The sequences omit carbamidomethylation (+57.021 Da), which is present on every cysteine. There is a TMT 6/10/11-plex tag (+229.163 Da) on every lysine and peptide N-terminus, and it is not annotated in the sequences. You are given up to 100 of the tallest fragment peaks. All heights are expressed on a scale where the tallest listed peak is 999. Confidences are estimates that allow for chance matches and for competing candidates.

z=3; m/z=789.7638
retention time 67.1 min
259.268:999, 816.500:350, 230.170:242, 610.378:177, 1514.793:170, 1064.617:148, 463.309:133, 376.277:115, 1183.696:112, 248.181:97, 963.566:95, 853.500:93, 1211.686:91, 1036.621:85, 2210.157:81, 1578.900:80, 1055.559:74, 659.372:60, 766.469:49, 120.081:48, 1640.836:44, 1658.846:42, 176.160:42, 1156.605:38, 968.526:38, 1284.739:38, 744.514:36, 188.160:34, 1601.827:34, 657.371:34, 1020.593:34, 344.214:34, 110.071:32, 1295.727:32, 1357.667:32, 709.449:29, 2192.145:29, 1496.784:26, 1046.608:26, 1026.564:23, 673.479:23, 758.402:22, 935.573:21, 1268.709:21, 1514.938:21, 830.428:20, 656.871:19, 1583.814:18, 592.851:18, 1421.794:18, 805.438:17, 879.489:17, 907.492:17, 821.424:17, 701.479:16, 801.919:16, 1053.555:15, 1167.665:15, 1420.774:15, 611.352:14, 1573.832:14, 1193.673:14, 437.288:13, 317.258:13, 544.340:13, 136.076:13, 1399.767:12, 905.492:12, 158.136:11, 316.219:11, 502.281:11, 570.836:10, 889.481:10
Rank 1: NKDFTFTSDSGVFSK
Confidence: confident
Alternative assignments: none in contention
Mods: only the fixed ones | Precursor mass error: -1.3 ppm | Taxon: Bacillus subtilis | Measured neutral mass: 2366.270 Da
Fragment matches:
b3	816.50
intact tag	230.17
y3	610.38
b9	1514.79
b5	1064.62
y2	463.31
y1	376.28
a6	1183.70
b4	963.57
y6	853.50
b6	1211.69
a5	1036.62
y8	1055.56
y5	766.47
imm F	120.08
b11-H2O	1640.84
b11	1658.85
y9	1156.61
y7	968.53
b10	1601.83
b1	344.21
y4	709.45
b9-H2O	1496.78
b5-H2O	1046.61
a2	673.48
a4	935.57
b7++	656.87
b10-H2O	1583.81
b2	701.48
a10	1573.83
b6-H2O	1193.67
b8	1399.77
a1	316.22

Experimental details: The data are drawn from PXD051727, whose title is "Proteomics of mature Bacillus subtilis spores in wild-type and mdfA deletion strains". Biological source: Bacillus subtilis PY79. Sample details: strain: PY79; material: mature spores; extract: high pH reversed-phase peptide fraction; fraction: 6. Proteolytic enzyme: trypsin. For these measurements the instrument was Orbitrap Fusion.